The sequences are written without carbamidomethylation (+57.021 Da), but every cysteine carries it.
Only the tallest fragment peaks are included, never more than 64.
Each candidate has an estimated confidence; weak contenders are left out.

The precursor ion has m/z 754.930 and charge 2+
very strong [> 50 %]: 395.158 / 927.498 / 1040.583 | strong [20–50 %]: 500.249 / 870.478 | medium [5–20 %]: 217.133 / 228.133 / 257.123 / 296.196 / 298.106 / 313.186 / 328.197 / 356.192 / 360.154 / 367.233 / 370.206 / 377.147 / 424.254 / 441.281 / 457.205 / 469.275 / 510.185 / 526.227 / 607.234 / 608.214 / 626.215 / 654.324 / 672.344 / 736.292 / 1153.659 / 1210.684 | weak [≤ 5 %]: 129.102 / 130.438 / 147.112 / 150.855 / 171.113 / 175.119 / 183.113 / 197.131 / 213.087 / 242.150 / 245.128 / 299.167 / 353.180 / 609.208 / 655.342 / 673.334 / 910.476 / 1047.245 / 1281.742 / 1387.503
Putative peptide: AGVAGIIGPTPWLTR
Confidence: confident
Theoretical neutral mass: 1507.8511 Da | Intensity explained: 42% | Cleavages seen: 7 of 14 | Species: Homo sapiens | Specificity: one end was not made by the enzyme | Residues the ladder does not order: A1-V3, P9-T14
Assigned peaks: 175.119 = y1 | 228.133 = b3 | 242.150 = int. AGI | 299.167 = b4 | 328.197 = a5 | 353.180 = int. GPTP | 356.192 = b5 | 441.281 = a6 | 469.275 = b6 | 655.342 = y5-17 | 870.478 = y7 | 910.476 = y8-17 | 927.498 = y8 | 1040.583 = y9 | 1153.659 = y10 | 1210.684 = y11 | 1281.742 = y12

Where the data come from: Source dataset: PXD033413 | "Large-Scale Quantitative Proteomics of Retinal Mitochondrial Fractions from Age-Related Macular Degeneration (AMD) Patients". The specimen is from Homo sapiens. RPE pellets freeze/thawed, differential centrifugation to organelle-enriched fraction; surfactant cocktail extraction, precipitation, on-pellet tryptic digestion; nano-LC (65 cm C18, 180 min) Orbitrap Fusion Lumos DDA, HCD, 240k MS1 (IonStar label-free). Experimental condition: material: retinal pigment epithelium, organelle-enriched fraction; clinical group: early AMD (Minnesota Grading System stage 2). Enzyme: trypsin. Spectra from Orbitrap Fusion Lumos.